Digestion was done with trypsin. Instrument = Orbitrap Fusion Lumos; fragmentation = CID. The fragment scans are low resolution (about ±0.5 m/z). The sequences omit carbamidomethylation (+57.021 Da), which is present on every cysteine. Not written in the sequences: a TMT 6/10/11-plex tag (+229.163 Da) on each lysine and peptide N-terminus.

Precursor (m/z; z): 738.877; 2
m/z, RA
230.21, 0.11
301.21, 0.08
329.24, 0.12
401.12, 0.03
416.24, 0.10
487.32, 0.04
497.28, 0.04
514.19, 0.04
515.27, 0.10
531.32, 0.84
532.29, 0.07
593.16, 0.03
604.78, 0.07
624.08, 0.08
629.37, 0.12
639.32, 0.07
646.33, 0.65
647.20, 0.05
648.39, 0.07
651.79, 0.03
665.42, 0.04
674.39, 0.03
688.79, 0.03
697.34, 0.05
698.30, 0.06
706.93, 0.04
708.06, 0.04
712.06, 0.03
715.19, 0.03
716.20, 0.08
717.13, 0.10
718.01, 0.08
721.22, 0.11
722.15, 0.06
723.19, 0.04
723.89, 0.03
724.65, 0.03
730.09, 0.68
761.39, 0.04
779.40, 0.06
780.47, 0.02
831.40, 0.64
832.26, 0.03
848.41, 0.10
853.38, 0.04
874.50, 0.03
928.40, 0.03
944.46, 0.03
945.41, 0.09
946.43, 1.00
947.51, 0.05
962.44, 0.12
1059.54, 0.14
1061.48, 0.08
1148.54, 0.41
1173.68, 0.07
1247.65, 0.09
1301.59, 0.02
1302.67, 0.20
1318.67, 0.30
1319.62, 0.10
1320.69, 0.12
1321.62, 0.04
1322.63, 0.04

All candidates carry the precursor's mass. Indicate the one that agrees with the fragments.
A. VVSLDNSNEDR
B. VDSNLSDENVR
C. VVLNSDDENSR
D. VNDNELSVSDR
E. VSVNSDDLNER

Option E. Totals of matched b and y ions: 6 for A, 7 for B, 3 for C, 3 for D and 17 for E.

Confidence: 99%
Fragment annotation:
  301.21 a1
  329.24 b1
  401.12 y3-NH3
  416.24 b2
  487.32 a3
  497.28 b3-H2O
  514.19 y4-NH3
  515.27 b3
  531.32 y4
  532.29 y4 isotope
  629.37 b4
  646.33 y5
  647.20 y5 isotope
  730.09 parent-H2O 2+
  761.39 y6
  831.40 b6
  832.26 b6 isotope
  848.41 y7
  928.40 b7-H2O
  944.46 y8-H2O
  945.41 y8-NH3
  946.43 b7
  947.51 b7 isotope
  962.44 y8
  1059.54 b8
  1061.48 y9
  1148.54 y10
  1173.68 b9
  1302.67 b10